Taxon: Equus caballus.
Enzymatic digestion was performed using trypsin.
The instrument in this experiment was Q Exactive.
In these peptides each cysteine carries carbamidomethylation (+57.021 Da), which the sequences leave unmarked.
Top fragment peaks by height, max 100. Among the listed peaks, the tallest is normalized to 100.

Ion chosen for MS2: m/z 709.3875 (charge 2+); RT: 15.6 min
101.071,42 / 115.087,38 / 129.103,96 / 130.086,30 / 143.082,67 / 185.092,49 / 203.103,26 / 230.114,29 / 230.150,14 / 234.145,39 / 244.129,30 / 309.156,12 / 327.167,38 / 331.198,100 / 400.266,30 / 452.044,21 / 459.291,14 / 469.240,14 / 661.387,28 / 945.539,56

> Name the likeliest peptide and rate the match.
AATTQGVQTTKPSK (99%)

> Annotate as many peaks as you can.
331.20: y_3 | 129.10: y_1-H2O | 143.08: b_2 | 945.54: y_9 | 185.09: PS internal | 101.07: imm Q | 234.15: y_2 | 115.09: a_2 | 327.17: b_4-H2O | 244.13: b_3 | 130.09: y_1-NH3 | 230.11: TQ internal | 661.39: y_6 | 203.10: TT internal | 459.29: y_4 | 230.15: TK internal

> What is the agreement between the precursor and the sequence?
Using the theoretical m/z of 709.3859, one obtains an error of +2.2 ppm.

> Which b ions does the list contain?
b2 and b3.

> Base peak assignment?
For m/z 331.198, the assignment is y_3: the last 3 residues (PSK), charge 1+.

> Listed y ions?
y2, y3, y4, y6 and y9.